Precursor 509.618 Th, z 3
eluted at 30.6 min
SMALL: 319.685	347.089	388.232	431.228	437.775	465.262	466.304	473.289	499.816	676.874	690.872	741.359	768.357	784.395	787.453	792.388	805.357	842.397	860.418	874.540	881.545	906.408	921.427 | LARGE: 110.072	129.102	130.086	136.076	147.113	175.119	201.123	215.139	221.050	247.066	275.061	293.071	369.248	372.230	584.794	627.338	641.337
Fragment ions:
  129.102 y1-H2O
  130.086 y1-NH3
  147.113 y1
  372.230 y6++
  465.262 y8++
  584.794 b10++
  641.337 b11++
  690.872 b12++
  784.395 b7
Sequences that fit:
1. NRLVDADNRNLVK | highly likely
Elemental formula: C63H111N23O21 | Monoisotopic mass: 1525.8325 Da | Bonds covered: 5 of 12 | Protein match: Eukaryotic translation initiation factor 2D (Eif2d, Q61211) | Measured neutral mass: 1525.832 Da | Stretches of unproven order: N1-D5, A6-D7, N8-N10

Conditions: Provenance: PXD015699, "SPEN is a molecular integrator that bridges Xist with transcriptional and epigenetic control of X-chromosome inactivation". Sample from Mus musculus. The protein sample was treated with trypsin for digestion. Instrument used: Q Exactive HF-X. Fragmentation used: HCD.